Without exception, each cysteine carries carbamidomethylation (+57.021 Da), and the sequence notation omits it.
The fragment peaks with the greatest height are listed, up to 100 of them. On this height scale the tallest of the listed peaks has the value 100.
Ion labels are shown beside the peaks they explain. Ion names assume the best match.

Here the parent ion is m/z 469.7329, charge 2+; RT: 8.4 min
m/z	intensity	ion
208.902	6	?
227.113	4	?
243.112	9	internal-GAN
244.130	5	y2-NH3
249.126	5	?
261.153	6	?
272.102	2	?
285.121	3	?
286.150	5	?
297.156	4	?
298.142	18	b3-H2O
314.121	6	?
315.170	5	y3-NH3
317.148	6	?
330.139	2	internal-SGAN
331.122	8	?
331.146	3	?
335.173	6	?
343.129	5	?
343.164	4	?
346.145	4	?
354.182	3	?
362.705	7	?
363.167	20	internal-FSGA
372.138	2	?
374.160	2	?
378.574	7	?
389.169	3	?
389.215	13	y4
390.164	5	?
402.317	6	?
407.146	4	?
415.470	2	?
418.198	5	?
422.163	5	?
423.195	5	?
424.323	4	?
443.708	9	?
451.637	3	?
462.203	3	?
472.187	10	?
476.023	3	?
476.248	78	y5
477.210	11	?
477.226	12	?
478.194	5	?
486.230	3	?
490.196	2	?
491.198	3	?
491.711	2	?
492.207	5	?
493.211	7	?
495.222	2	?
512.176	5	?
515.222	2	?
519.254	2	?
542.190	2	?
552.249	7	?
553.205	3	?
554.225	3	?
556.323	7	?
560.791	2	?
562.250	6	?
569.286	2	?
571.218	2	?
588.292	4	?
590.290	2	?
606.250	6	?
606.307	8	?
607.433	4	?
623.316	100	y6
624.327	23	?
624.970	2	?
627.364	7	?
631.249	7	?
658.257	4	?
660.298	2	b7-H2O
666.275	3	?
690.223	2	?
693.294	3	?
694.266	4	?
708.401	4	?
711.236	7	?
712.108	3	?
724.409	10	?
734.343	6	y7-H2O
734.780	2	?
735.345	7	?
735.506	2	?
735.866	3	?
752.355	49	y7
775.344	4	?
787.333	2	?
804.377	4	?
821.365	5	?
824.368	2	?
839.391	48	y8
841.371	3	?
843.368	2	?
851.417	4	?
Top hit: VSEFSGANK - secure, 99%
Molecular formula: C40H63N11O15
Calculated monoisotopic mass: 937.4505 Da
Explained intensity: 47%
Cleavages seen: 5 of 8
Measured neutral mass: 937.451 Da

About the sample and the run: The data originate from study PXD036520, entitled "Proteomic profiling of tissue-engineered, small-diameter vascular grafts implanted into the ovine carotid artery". Sample from Ovis aries. enzyme=trypsin. MS used: timsTOF Pro.